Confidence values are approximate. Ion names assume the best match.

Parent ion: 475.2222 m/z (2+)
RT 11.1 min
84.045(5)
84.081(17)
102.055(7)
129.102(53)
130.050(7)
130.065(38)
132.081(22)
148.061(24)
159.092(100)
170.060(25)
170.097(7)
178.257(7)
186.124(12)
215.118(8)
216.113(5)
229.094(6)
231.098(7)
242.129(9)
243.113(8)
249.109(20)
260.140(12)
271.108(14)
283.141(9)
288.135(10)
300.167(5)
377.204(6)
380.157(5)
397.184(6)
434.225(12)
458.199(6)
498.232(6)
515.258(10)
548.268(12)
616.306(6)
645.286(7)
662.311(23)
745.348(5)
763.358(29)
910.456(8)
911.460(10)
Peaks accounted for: 84.045 is imm(E-18); 84.081 is imm(K-17); 102.055 is imm(E); 130.050 is y1-18; 148.061 is y1; 159.092 is imm(W); 186.124 is int GK; 229.094 is int NN; 231.098 is y2-18; 249.109 is y2; 260.140 is a2; 288.135 is b2; 300.167 is int NGK; 377.204 is y3; 434.225 is y4; 548.268 is y5; 645.286 is y6-17; 662.311 is y6; 745.348 is y7-18; 763.358 is y7
Best candidate: WTNNGKTE
Probability correct: 99%
Mods: none | Formula: C40H60N12O15 | Theoretical neutral mass: 948.4301 Da | Error: -0.3 ppm | Intensity explained: 56% | Bonds covered: 7 of 7

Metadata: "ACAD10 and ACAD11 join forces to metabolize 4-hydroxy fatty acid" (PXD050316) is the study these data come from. The sample is from Homo sapiens. Experimental condition: material: cell lysate affinity pull-down; extract: anti-HA pull-down. The digesting enzyme was Glu-C. Run on Orbitrap Fusion Lumos, fragmented with HCD.